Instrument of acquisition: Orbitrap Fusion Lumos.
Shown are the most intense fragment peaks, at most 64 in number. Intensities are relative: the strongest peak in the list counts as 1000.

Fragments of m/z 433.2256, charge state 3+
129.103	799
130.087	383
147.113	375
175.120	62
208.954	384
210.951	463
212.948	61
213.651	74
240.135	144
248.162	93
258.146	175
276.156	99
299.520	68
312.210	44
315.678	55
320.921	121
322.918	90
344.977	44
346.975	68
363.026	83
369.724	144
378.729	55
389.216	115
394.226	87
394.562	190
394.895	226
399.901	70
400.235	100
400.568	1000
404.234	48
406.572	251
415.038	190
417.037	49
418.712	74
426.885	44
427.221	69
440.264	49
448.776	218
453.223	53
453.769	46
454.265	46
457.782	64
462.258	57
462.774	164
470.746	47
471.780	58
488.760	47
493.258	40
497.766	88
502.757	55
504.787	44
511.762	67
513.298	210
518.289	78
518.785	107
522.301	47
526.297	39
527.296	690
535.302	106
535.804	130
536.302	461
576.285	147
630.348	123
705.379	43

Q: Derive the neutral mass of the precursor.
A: Neutral mass = 3 × (m/z − 1.00728) = 1296.655 Da.

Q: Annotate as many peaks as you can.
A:
| m/z | ion |
|---|---|
| 129.103 | y1-H2O |
| 130.087 | y1-NH3 |
| 147.113 | y1 |
| 213.651 | b3++ |
| 248.162 | b4-H3PO4++ |
| 258.146 | y2-H2O |
| 276.156 | y2 |
| 312.210 | b5-H3PO4++ |
| 369.724 | b6-H3PO4++ |
| 400.568 | precursor-H3PO4+++ |
| 418.712 | b6++ |
| 427.221 | precursor-H2O+++ |
| 453.223 | b7-H2O++ |
| 462.258 | y4 |
| 462.774 | b8-H3PO4++ |
| 502.757 | b8-H2O++ |
| 511.762 | b8++ |
| 522.301 | y9-H3PO4++ |
| 527.296 | b9-H3PO4++ |
| 576.285 | b9++ |
| 705.379 | y6 |

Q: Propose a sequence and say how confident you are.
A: RLRS[Phospho]KDSVEK
Reliability: very high

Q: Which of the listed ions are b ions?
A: b3, b6, b8 and b9.

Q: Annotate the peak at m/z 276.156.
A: Peak m/z 276.156 -> y2: the last 2 residues (EK), charge 1+.

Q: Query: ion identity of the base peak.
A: The peak at m/z 400.568 comes from precursor-H3PO4+++, that is, the whole peptide after loss of phosphoric acid.

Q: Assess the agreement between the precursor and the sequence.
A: From the calculated m/z, 433.2256, an error of -0.1 ppm follows.